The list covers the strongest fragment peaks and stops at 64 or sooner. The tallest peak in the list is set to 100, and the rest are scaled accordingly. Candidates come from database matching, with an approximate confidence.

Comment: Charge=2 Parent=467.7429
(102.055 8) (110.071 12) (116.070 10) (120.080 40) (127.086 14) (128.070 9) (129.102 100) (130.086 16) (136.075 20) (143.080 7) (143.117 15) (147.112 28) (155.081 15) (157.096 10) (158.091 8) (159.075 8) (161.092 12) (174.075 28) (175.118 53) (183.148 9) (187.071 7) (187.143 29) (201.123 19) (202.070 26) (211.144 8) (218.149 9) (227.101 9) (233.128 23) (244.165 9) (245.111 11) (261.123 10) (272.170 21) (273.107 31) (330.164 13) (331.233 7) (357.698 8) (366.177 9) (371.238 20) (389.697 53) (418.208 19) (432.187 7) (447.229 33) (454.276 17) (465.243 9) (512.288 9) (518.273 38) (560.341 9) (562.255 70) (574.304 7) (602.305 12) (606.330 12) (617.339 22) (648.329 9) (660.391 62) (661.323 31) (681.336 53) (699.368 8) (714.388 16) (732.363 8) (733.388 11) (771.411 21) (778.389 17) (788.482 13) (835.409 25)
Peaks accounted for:
y1 175.12
y2 272.17
y3 371.24
y4 518.27
y5 681.34
y6 778.39
y6(2+) 389.70
y7 835.41
y7(2+) 418.21
b2 157.10
y1-NH3 158.09
y4-CH4SO 454.28
y5-CH4SO 617.34
y6-CH4SO 714.39
y6-CH4SO(2+) 357.70
y7-CH4SO 771.41
a2 129.10
immonium Y 136.08
Candidate sequences:
* VGPYM(ox)VPR (confidence 99%)
Mods: oxidation on M5
Monoisotopic mass: 933.4742 Da
Error: -3.2 ppm
Cleavages seen: 7 of 7
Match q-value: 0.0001
Order not shown by the fragments: none

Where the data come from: organism=Vibrio cholerae O1 biovar El Tor str. N16961. Experimental condition: material: cell lysate immunoprecipitate; genotype: wild type with SPA-tagged vcdP over-expression plasmid; treatment: anti-FLAG pull-down; medium: LB; time: mid-log phase. Protease used: trypsin. Run on Q Exactive Plus, fragmented with HCD.